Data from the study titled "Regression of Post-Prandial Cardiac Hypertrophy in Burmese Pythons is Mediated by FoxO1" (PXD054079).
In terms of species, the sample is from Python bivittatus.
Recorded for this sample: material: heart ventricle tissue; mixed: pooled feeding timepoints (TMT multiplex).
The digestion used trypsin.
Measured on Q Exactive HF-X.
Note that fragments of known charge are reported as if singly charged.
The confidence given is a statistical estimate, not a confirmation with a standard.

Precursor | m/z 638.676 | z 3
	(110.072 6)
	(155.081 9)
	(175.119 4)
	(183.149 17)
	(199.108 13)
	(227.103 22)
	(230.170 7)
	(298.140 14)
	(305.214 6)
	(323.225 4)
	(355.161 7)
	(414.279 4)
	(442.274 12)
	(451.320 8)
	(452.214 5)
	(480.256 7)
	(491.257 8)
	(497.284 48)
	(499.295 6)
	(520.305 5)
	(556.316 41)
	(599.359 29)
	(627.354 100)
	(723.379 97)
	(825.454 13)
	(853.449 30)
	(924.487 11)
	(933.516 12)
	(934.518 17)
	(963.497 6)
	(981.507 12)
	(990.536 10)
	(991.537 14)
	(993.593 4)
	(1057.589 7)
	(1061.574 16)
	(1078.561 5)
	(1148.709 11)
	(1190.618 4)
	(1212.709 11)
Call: [TMTpro]-HGGAPEAGPIPEPAGPR
Match confidence: 99%
Close rivals: none
Theoretical neutral mass: 1913.0080 Da; Protein's organism: Python bivittatus; Measured neutral mass: 1913.006 Da
Fragment ions:
	(110.072 6) immonium H
	(155.081 9) GP internal
	(175.119 4) y(1)
	(183.149 17) unknown
	(199.108 13) PE-CO internal
	(227.103 22) PE internal
	(230.170 7) unknown
	(298.140 14) APE internal
	(305.214 6) intact tag
	(323.225 4) unknown
	(355.161 7) GAPE internal
	(414.279 4) a(1)
	(442.274 12) b(1)
	(451.320 8) unknown
	(452.214 5) PEAGP internal
	(480.256 7) y(5)-NH3
	(491.257 8) b(8) 2+
	(497.284 48) y(5)
	(499.295 6) b(2)
	(520.305 5) unknown
	(556.316 41) b(3)
	(599.359 29) a(4)
	(627.354 100) b(4)
	(723.379 97) y(7)
	(825.454 13) a(6)
	(853.449 30) b(6)
	(924.487 11) b(7)
	(933.516 12) y(9)
	(934.518 17) unknown
	(963.497 6) b(8)-H2O
	(981.507 12) b(8)
	(990.536 10) y(10)
	(991.537 14) unknown
	(993.593 4) unknown
	(1057.589 7) unknown
	(1061.574 16) y(11)
	(1078.561 5) b(9)
	(1148.709 11) unknown
	(1190.618 4) y(12)
	(1212.709 11) unknown